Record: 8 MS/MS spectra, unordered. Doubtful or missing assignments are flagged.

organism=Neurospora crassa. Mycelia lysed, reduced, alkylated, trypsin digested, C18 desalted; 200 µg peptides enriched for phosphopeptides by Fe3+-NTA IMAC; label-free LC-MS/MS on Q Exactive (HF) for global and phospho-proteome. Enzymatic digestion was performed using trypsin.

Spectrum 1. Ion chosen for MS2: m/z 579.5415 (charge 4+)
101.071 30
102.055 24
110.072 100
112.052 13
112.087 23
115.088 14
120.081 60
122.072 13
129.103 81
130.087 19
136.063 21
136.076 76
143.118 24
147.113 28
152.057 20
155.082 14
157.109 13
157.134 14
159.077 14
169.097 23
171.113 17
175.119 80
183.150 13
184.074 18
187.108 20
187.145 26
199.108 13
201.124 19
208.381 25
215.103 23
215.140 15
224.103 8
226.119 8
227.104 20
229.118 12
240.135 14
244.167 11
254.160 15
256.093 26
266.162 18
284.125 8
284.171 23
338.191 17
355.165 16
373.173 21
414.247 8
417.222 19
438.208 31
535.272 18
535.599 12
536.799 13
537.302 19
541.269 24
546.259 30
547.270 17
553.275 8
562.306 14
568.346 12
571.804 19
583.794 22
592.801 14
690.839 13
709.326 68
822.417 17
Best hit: RKSLTT(ph)PESAIDILYENQR with an M+1 precursor (0.40); or RKSLTTPES(ph)AIDILYENQR with an M+1 precursor (0.10); or RKS(ph)LTTPESAIDILYENQR with an M+1 precursor (0.10); or RKSLT(ph)TPESAIDILYENQR with an M+1 precursor (0.10)
These differ only in where the modification sits.
Explained peaks (best match):
- 101.071: immonium Q
- 102.055: immonium E
- 112.087: immonium R-NH3
- 136.076: immonium Y
- 157.109: y1-H2O
- 175.119: y1
- 355.165: y5 2+
- 417.222: y3
- 546.259: y4
- 568.346: b5-H2O
- 709.326: y5
- 822.417: y6

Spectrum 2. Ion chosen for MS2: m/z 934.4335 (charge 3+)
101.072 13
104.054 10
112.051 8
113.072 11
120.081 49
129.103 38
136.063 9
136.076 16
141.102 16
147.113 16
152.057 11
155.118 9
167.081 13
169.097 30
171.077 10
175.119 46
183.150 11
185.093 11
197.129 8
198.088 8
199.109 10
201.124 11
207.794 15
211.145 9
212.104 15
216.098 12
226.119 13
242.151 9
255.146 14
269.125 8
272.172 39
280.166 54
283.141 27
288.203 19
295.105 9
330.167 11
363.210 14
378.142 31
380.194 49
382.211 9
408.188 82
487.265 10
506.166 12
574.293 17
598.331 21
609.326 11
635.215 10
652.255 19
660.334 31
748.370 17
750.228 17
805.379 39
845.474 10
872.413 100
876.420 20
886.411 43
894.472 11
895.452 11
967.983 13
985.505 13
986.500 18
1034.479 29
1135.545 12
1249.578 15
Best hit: S(ph)PITLDLTSDFNPANTTGAGSSSSQPR (0.85)
Explained peaks:
- 101.072: immonium Q
- 120.081: immonium F
- 167.081: b2-H3PO4
- 175.119: y1
- 198.088: internal AGS-H2O
- 216.098: internal AGS
- 255.146: y2-NH3
- 272.172: y2
- 280.166: b3-H3PO4
- 283.141: internal NPA
- 330.167: internal TLD
- 378.142: b3
- 487.265: y4
- 574.293: y5
- 609.326: b6-H3PO4
- 748.370: y7
- 805.379: y8
- 876.420: y9
- 1034.479: y11
- 1135.545: y12
- 1249.578: y13

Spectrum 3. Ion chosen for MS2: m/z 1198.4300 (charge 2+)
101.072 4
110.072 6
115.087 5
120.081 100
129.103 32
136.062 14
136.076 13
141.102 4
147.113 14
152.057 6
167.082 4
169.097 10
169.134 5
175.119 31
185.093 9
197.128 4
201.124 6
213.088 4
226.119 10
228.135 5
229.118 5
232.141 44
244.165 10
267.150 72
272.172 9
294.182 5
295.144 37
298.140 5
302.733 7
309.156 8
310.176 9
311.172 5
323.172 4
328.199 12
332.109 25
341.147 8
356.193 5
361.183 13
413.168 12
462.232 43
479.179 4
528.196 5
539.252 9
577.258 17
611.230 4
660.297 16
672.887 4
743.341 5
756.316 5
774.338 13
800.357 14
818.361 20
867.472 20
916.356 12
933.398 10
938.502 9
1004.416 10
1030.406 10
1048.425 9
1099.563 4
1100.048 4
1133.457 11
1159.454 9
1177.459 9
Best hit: FFTDDLS(ph)DVEDDGTT(ph)DTEGR with an M+1 precursor (0.65); or FFT(ph)DDLSDVEDDGTT(ph)DTEGR with an M+1 precursor (0.25); or FFTDDLS(ph)DVEDDGT(ph)TDTEGR with an M+1 precursor (0.05)
These differ only in where the modification sits.
Explained peaks (best match):
- 120.081: immonium F
- 175.119: y1
- 201.124: internal DL-CO
- 229.118: internal DL
- 232.141: y2
- 267.150: a2
- 295.144: b2
- 332.109: internal TDD
- 361.183: y3
- 462.232: y4
- 479.179: internal FTDD
- 577.258: y5
- 660.297: y6-H3PO4
- 818.361: y8-H3PO4
- 933.398: y9-H3PO4
- 1048.425: y10-H3PO4
- 1177.459: y11-H3PO4

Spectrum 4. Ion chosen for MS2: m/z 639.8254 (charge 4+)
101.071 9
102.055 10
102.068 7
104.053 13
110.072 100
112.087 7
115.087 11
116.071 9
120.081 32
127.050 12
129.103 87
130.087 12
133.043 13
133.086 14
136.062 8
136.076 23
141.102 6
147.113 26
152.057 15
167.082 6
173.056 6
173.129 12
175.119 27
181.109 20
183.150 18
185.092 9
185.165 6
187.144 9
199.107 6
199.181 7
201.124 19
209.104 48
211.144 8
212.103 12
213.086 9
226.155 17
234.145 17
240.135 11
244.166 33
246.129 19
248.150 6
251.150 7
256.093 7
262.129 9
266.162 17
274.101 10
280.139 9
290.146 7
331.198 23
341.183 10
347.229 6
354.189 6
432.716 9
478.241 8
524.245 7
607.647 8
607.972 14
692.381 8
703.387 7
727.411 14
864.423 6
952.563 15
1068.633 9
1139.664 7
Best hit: GDTIHKPDPLSLEKADT(ph)QVVSPK with an M+1 precursor (0.45); or GDTIHKPDPLS(ph)LEKADTQVVSPK with an M+1 precursor (0.40); or GDTIHKPDPLSLEKADTQVVS(ph)PK with an M+1 precursor (0.05)
These differ only in where the modification sits.
Explained peaks (best match):
- 101.071: immonium Q
- 102.055: immonium E
- 110.072: immonium H
- 129.103: y1-H2O
- 130.087: y1-NH3
- 147.113: y1
- 173.056: b2
- 226.155: y2-H2O
- 244.166: y2
- 256.093: b3-H2O
- 274.101: b3
- 331.198: y3
- 341.183: internal KPD
- 432.716: b8 2+
- 478.241: internal HKPD
- 524.245: b5
- 692.381: y13-H3PO4 2+
- 864.423: b8

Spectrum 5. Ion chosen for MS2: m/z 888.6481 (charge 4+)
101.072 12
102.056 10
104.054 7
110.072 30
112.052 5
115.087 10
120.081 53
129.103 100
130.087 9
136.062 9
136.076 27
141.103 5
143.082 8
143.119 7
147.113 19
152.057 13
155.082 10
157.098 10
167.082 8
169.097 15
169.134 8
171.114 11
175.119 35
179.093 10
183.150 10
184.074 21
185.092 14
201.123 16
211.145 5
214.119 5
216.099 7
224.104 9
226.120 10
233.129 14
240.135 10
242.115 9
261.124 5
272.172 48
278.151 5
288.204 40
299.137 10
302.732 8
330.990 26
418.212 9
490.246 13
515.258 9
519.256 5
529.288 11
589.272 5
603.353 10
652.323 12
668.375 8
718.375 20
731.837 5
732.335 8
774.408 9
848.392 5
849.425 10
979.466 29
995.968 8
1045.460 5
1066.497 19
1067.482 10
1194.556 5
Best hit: KSMAPSMASASGMRS(ph)PPTPGSPYQSPTEHNEPR with an M+1 precursor (0.40); or KSMAPS(ph)MASASGMRSPPTPGSPYQSPTEHNEPR with an M+1 precursor (0.25); or KSMAPSMAS(ph)ASGMRSPPTPGSPYQSPTEHNEPR with an M+1 precursor (0.15); or KSMAPSMASAS(ph)GMRSPPTPGSPYQSPTEHNEPR with an M+1 precursor (0.10)
These differ only in where the modification sits.
Explained peaks (best match):
- 101.072: immonium Q
- 102.056: immonium E
- 104.054: immonium M
- 110.072: immonium H
- 136.076: immonium Y
- 175.119: y1
- 216.099: internal ASG
- 224.104: internal PGS-H2O
- 242.115: internal PGS
- 261.124: y6 3+
- 272.172: y2
- 418.212: b4
- 515.258: b5
- 589.272: y10-NH3 2+
- 652.323: y5
- 731.837: b15-H3PO4 2+
- 732.335: b15-H3PO4 2+ iso1
- 848.392: y15 2+
- 979.466: y8
- 995.968: y18 2+
- 1066.497: y9
- 1194.556: y10

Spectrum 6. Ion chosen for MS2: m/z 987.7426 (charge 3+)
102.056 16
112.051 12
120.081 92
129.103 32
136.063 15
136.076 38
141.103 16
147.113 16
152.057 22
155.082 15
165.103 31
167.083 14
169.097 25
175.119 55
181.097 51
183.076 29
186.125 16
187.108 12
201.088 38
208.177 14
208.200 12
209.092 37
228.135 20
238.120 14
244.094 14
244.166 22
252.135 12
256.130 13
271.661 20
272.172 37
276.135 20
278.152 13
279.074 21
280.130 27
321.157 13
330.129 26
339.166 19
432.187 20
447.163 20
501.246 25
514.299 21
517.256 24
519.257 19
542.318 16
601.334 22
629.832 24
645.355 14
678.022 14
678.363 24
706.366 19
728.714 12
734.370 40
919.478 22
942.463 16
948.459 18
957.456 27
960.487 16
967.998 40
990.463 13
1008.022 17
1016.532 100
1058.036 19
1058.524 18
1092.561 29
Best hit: RTQTEATSDS(ph)YPGTADAS(ph)PFDSPLER with an M+2 precursor (0.25); or RTQTEATSDSY(ph)PGTADAS(ph)PFDSPLER with an M+2 precursor (0.10)
These differ only in where the modification sits.
Explained peaks (best match):
- 102.056: immonium E
- 120.081: immonium F
- 136.076: immonium Y
- 175.119: y1
- 514.299: y4
- 601.334: y5
- 942.463: y8-H2O
- 960.487: y8
- 990.463: b9

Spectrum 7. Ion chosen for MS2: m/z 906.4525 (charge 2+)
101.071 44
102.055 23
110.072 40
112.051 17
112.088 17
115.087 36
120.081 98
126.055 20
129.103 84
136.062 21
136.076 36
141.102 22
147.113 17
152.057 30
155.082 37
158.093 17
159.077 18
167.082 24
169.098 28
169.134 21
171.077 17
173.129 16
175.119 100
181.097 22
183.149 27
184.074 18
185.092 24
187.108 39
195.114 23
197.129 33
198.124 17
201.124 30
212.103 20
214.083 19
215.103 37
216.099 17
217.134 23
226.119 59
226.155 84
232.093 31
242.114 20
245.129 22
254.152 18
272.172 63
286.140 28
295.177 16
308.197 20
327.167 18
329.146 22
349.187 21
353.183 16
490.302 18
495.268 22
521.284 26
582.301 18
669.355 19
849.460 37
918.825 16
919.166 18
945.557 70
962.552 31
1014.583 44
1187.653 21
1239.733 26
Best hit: SGSLEPKS(ph)PVNILSFR with an M+1 precursor (0.75)
Explained peaks:
- 102.055: immonium E
- 112.088: immonium R-NH3
- 120.081: immonium F
- 158.093: y1-NH3
- 175.119: y1
- 214.083: b3-H2O
- 232.093: b3
- 327.167: b4-H2O
- 669.355: y11 2+
- 945.557: y8
- 1014.583: y9-H3PO4
- 1239.733: y11-H3PO4

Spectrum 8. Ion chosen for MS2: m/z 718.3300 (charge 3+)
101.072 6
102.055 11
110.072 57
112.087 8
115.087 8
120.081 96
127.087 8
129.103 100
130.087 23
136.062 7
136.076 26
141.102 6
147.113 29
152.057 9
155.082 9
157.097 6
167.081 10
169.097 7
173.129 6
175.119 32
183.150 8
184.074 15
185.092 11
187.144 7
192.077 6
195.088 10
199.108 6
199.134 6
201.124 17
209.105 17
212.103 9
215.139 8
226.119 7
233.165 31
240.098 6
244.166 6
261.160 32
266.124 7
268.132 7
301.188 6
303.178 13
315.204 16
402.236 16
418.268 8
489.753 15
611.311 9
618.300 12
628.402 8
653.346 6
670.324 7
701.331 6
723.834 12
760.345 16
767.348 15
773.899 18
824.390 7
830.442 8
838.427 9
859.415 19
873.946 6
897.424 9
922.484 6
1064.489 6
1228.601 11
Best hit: TS(ph)GEHSKEDIKVNEDSPAK with an M+2 precursor (0.35); or TSGEHS(ph)KEDIKVNEDSPAK with an M+2 precursor (0.35); or T(ph)SGEHSKEDIKVNEDSPAK with an M+2 precursor (0.15)
These differ only in where the modification sits.
Explained peaks (best match):
- 102.055: immonium E
- 110.072: immonium H
- 129.103: y1-H2O
- 130.087: y1-NH3
- 147.113: y1
- 201.124: y2-NH3
- 315.204: y3
- 402.236: y4
- 760.345: y7
- 859.415: y8